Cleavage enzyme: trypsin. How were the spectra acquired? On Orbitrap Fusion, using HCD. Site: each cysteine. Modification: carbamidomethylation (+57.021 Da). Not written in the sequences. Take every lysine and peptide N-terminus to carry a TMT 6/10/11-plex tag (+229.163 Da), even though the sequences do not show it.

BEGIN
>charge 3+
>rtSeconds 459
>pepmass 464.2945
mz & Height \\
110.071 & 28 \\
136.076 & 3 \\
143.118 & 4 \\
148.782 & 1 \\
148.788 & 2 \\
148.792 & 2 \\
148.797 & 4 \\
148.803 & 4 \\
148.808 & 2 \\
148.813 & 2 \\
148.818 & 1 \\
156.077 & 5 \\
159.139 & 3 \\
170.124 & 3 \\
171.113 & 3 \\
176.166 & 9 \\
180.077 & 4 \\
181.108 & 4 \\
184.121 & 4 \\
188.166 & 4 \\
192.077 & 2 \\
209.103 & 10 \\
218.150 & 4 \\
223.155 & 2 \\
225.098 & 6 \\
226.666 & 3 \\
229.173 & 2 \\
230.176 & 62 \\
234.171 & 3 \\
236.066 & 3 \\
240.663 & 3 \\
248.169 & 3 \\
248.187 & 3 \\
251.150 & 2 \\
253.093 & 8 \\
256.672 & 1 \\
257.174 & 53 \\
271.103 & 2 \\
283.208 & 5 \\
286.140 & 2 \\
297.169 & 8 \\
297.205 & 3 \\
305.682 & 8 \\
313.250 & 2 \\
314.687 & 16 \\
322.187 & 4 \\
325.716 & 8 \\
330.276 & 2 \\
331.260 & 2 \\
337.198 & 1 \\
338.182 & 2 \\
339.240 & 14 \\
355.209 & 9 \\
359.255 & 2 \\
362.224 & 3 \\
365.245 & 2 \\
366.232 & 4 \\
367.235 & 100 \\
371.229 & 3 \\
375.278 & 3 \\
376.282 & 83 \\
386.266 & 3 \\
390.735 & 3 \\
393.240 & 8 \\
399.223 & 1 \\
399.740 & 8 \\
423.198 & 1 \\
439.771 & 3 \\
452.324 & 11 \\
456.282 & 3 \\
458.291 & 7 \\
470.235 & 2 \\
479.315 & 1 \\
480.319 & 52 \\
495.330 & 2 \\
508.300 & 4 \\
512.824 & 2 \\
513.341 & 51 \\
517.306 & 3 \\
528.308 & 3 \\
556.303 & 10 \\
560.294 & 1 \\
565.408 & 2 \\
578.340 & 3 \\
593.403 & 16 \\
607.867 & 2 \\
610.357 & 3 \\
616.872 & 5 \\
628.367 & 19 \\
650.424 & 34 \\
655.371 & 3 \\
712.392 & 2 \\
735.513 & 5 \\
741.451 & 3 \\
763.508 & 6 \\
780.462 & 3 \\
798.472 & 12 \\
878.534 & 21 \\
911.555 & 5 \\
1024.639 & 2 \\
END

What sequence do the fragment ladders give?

Precursor at m/z 464.2945 and 3+, hence neutral mass 1389.862 Da.

In the y series, reading runs from the C-terminus and begins at water plus a proton (19.018):
y1 376.282: +357.264 = K(+229.16)
y2 513.341: +137.059 = H
y3 628.367: +115.026 = D
y4 741.451: +113.084 = L/I
y5 798.472: +57.021 = G
y6 911.555: +113.083 = L/I
y7 1024.639: +113.084 = L/I
From the final y ion to the full peptide (MH+): 366.23 = H with the terminal +229.16

b ladder, read from the N-terminal end, beginning with a proton (1.007):
b1 367.235: +366.228 = H with the terminal +229.16
b2 480.319: +113.084 = L/I
b3 593.403: +113.084 = L/I
b4 650.424: +57.021 = G
b5 763.508: +113.084 = L/I
b6 878.534: +115.026 = D
The last b ion falls 494.32 short of MH+ minus water, which corresponds to a gap that may be H + K(+229.16) (this step gives no order)

This spectrum was matched to HILGLDHK, which has a computed mass of 1389.850 Da. The mass differences alone cannot distinguish L from I.

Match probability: 0.99
Interpreted peaks:
  376.282 y1
  513.341 y2
  257.174 y2^2+
  628.367 y3
  314.687 y3^2+
  741.451 y4
  371.229 y4^2+
  798.472 y5
  399.740 y5^2+
  911.555 y6
  456.282 y6^2+
  1024.639 y7
  512.824 y7^2+
  367.235 b1
  184.121 b1^2+
  480.319 b2
  240.663 b2^2+
  593.403 b3
  297.205 b3^2+
  650.424 b4
  325.716 b4^2+
  763.508 b5
  878.534 b6
  439.771 b6^2+
  508.300 b7^2+
  359.255 y1-NH3
  495.330 y2-H2O
  610.357 y3-H2O
  305.682 y3-H2O^2+
  362.224 y4-H2O^2+
  780.462 y5-H2O
  390.735 y5-H2O^2+
  339.240 a1
  452.324 a2
  565.408 a3
  735.513 a5
  458.291 parent-H2O^3+
  143.118 internal-LG-CO
  171.113 internal-LG
  225.098 internal-DH-CO
  253.093 internal-DH
  286.140 internal-GLD
  110.071 imm(H)